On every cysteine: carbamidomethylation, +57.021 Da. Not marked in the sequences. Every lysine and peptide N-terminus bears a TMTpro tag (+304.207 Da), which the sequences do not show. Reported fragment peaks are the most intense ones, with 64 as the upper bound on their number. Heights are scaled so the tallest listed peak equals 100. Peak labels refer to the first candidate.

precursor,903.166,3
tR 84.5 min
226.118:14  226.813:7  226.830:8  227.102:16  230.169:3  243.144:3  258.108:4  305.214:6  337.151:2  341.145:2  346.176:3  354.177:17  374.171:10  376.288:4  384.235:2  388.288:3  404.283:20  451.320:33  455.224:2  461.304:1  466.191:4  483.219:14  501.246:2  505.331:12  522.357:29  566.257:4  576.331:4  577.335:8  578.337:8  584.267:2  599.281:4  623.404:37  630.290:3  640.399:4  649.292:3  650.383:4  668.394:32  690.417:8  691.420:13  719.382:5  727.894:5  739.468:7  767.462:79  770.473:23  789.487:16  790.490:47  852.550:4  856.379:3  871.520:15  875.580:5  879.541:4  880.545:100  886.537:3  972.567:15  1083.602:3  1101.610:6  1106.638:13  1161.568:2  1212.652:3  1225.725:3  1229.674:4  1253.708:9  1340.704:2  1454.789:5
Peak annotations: internal PQ 226.12 | internal PE 227.10 | internal QE 258.11 | whole tag 305.21 | internal PQQ 354.18 | internal PEF 374.17 | a1 376.29 | b1 404.28 | y1 451.32 | internal PQQE 483.22 | internal FPQQ 501.25 | b2 505.33 | y2 522.36 | internal PQQET 584.27 | internal PEFPQ 599.28 | y3 623.40 | a3 640.40 | b3-H2O 650.38 | b3 668.39 | y10-NH3(2+) 719.38 | y10(2+) 727.89 | a4 739.47 | b4 767.46 | y4 770.47 | a5 852.55 | y5 871.52 | b5 880.55 | y6 972.57 | y7-H2O 1083.60 | y7 1101.61 | b7 1106.64 | y8-NH3 1212.65 | y8 1229.67 | b8 1253.71 | y9-NH3 1340.70 | y10 1454.79
Rank 1: VTYVIPEFPQQETTFTAK [99%]
Calculated monoisotopic mass: 2706.4766 Da
Backbone bonds with an ion: 15 of 17
Organism: Bdellovibrio bacteriovorus
Measured neutral mass: 2706.476 Da
Order not shown by the fragments: P6-E7, P9-Q10

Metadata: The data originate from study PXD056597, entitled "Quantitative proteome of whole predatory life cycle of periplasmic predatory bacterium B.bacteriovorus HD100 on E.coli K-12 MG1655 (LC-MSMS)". The sample is from Bdellovibrio bacteriovorus HD100. Sample conditions: strain: HD100 and K-12 MG1655; material: cell pellet; genotype: wild type; medium: Ca/HEPES buffer. The protease used was trypsin. The mass spectrometer used for acquisition was Orbitrap Fusion Lumos.